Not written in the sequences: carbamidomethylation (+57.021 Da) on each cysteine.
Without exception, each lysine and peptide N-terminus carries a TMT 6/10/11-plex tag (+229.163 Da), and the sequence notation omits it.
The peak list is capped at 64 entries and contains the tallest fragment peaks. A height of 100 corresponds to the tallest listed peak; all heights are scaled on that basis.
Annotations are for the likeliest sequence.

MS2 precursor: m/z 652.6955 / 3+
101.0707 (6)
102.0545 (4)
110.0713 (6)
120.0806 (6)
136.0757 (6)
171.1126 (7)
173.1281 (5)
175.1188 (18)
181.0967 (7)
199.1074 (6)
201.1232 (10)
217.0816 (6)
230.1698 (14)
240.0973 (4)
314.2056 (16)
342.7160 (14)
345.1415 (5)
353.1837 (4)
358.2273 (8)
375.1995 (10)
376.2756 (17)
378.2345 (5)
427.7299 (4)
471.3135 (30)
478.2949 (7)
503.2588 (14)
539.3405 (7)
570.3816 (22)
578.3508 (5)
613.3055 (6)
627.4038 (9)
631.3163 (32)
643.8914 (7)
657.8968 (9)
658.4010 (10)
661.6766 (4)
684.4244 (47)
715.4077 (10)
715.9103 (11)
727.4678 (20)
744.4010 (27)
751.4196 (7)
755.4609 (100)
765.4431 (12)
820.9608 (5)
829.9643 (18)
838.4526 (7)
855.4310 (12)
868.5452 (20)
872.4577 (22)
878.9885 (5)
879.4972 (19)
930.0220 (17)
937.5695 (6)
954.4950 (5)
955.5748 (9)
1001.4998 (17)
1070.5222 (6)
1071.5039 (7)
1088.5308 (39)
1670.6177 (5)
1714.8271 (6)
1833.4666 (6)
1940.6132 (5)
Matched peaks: 175.1188 y1 +R; 375.1995 y3 +AE; 503.2588 y4 +Q; 631.3163 y5 +Q; 744.4010 y6 +L; 872.4577 y7 +Q; 1001.4998 y8 +E; 1088.5308 y9 +S; 358.2273 b2 +AG; 471.3135 b3 +L; 570.3816 b4 +V; 627.4038 b5 +G; 684.4244 b6 +G; 755.4609 b7 +A; 868.5452 b8 +L; 955.5748 b9 +S; 613.3055 y5-H2O; 855.4310 y7-NH3; 427.7299 y7-H2O 2+; 1070.5222 y9-H2O; 1071.5039 y9-NH3; 937.5695 b9-H2O; 727.4678 a7; 171.1126 int GL; 173.1281 int LS-CO; 201.1232 int LS; 217.0816 int SE; 345.1415 int SEQ; 101.0707 Imm-Q; 102.0545 Imm-E; 230.1698 tag ion
Candidate peptides:
1. AGLVGGALSEQLQQAER - 99%
Mods: only the fixed ones; Formula: C80[13C]4H143N24[15N]O28; Explained intensity: 66%; Bond coverage: 14 of 16; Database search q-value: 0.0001; Source protein: Epiplakin 1 (EPPK1, A0ABI7VST6); Location: 1310-1326

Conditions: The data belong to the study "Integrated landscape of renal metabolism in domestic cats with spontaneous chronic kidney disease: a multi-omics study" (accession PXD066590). The biological source of the sample is Felis catus. Sample conditions: material: kidney medulla. Proteins were digested with trypsin. Spectrometer: Orbitrap Fusion Lumos.